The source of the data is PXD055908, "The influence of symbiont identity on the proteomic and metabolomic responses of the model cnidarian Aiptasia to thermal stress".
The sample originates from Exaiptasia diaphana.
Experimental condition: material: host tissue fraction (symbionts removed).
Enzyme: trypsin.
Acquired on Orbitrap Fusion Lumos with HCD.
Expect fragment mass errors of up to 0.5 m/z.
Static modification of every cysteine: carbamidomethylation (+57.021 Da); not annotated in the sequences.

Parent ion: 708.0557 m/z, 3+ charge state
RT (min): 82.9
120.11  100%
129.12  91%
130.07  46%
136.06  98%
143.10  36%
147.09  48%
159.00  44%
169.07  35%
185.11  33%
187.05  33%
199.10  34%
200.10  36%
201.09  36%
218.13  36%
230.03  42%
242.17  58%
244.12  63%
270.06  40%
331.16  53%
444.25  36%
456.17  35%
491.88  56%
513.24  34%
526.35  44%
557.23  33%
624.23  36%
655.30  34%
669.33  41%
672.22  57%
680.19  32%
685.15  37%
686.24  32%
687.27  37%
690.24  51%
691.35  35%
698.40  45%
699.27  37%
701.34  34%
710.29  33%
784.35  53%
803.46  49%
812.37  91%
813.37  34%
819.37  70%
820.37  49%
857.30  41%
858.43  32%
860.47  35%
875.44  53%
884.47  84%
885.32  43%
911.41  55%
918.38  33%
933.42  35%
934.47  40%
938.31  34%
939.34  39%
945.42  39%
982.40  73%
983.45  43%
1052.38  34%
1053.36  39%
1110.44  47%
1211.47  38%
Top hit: LGIDKGDLVTGAYM[+15.9949]DLILAK
Assignment confidence: firm
Elemental formula: C95H160N22O30S | Precursor mass error: +2.9 ppm | Share of listed intensity explained: 32% | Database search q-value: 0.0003 | Species: Exaiptasia diaphana | Order taken from the database: L1-L8
Fragment assignments:
120.11  100% unassigned
129.12  91% unassigned
130.07  46% unassigned
136.06  98% Imm-Y
143.10  36% a2
147.09  48% y1
159.00  44% unassigned
169.07  35% unassigned
185.11  33% unassigned
187.05  33% unassigned
199.10  34% unassigned
200.10  36% unassigned
201.09  36% unassigned
218.13  36% y2
230.03  42% unassigned
242.17  58% unassigned
244.12  63% unassigned
270.06  40% unassigned
331.16  53% y3
444.25  36% y4
456.17  35% b9(2+)
491.88  56% unassigned
513.24  34% unassigned
526.35  44% unassigned
557.23  33% y5
624.23  36% unassigned
655.30  34% unassigned
669.33  41% unassigned
672.22  57% y6
680.19  32% unassigned
685.15  37% unassigned
686.24  32% unassigned
687.27  37% unassigned
690.24  51% unassigned
691.35  35% unassigned
698.40  45% unassigned
699.27  37% unassigned
701.34  34% unassigned
710.29  33% unassigned
784.35  53% unassigned
803.46  49% unassigned
812.37  91% b8
813.37  34% b8 iso1
819.37  70% y7
820.37  49% unassigned
857.30  41% unassigned
858.43  32% unassigned
860.47  35% unassigned
875.44  53% unassigned
884.47  84% unassigned
885.32  43% unassigned
911.41  55% b9
918.38  33% unassigned
933.42  35% unassigned
934.47  40% unassigned
938.31  34% unassigned
939.34  39% unassigned
945.42  39% unassigned
982.40  73% y8
983.45  43% y8 iso1
1052.38  34% unassigned
1053.36  39% y9
1110.44  47% y10
1211.47  38% y11